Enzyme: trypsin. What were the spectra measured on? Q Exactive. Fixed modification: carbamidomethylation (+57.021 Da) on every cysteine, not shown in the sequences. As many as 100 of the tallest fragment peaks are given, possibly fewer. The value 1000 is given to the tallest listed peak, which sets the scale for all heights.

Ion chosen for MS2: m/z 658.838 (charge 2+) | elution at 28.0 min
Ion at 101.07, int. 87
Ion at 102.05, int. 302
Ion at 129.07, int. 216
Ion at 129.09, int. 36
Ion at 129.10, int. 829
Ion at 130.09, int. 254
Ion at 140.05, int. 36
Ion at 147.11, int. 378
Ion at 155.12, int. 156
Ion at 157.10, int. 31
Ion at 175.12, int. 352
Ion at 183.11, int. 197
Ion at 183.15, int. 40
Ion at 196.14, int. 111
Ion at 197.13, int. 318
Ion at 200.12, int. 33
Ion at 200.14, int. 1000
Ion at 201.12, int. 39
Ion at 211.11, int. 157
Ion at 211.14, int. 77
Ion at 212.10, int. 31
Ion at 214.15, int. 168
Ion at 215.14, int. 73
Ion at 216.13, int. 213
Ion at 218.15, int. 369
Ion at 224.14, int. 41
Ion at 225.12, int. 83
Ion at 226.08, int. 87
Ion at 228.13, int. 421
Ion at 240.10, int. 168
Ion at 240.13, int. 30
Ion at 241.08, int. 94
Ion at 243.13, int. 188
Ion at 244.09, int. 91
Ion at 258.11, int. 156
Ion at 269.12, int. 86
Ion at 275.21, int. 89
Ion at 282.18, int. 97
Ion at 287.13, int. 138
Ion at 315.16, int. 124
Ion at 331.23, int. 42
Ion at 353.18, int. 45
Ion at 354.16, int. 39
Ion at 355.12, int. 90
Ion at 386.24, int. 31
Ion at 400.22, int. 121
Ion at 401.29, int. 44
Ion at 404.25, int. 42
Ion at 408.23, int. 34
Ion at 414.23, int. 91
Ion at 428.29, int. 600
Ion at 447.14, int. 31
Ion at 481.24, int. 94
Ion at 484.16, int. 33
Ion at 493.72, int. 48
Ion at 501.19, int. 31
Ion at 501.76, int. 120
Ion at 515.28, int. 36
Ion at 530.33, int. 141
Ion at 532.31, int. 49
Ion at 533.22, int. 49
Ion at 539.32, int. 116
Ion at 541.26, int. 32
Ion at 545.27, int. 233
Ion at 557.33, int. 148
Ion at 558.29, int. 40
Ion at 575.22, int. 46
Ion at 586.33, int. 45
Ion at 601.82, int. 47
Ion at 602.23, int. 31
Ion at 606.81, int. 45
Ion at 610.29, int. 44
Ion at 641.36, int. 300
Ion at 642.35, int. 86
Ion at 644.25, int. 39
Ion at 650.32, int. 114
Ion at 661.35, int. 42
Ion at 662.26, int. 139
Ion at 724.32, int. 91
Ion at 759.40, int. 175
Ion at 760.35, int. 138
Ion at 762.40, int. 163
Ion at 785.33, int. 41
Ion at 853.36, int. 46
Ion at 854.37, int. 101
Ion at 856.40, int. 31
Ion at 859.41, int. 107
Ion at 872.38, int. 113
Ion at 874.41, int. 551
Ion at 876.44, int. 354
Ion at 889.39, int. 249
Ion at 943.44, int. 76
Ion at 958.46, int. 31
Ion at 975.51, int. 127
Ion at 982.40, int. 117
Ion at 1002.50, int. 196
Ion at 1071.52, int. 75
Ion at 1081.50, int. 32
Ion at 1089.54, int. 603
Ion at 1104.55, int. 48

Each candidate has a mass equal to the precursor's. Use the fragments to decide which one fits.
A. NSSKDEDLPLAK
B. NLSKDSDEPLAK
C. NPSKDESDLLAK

The answer is NLSKDSDEPLAK, option B. In terms of matched b and y ions, the counts are 7 for A, 17 for B and 6 for C.

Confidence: confident, 99%
Ion assignments:
a2: 200.14
y1-H2O: 129.10
y10: 1089.54
y4: 428.29
y8: 874.41
b2: 228.13
y1: 147.11
y2: 218.15
Imm-E: 102.05
y1-NH3: 130.09
b8: 889.39
y10^2+: 545.27
internal SK: 216.13
y9: 1002.50
b2-NH3: 211.11
y5: 557.33
b7: 760.35
b3: 315.16
y9^2+: 501.76
y5-H2O: 539.32
p-NH3^2+: 650.32
internal PLA: 282.18
internal PL: 211.14
y10-H2O: 1071.52
b9^2+: 493.72
y11^2+: 601.82
y3: 331.23
internal PL-CO: 183.15
b5: 558.29
y2-NH3: 201.12
b5-NH3: 541.26
y8-H2O: 856.40
internal DSDE: 447.14